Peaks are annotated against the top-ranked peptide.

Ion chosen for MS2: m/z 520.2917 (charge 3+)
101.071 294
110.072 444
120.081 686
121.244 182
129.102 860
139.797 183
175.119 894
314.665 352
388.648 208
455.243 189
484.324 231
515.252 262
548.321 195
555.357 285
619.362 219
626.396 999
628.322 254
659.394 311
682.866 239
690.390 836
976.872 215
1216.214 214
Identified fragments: 175.119 y1, 548.321 y4, 619.362 y5, 690.390 y6, 628.322 b5, 314.665 b5²⁺, 484.324 y4-CH4SO, 555.357 y5-CH4SO, 626.396 y6-CH4SO, 101.071 Imm-Q
Leading candidate: INRPM[Oxidation]LQAALM[Oxidation]LR
Certainty: very likely
PTMs: oxidation on M5 and oxidation on M11
Elemental formula: C66H119N21O18S2
Calculated monoisotopic mass: 1557.8483 Da
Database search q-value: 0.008
Protein: Bifunctional epoxide hydrolase 2 (EPHX2, P34913)
Residues: 101-113
Organism: Homo sapiens
Order not shown by the fragments: I1-M5, L6-Q7, L10-L12

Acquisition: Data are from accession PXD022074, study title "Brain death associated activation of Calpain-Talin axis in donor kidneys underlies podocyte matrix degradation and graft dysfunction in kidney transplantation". Organism: Homo sapiens. The sample: run type: fraction series; material: kidney cortex biopsy, pooled; fraction: gel slice 12. Cleavage enzyme: trypsin. The instrument in this experiment was Q Exactive HF.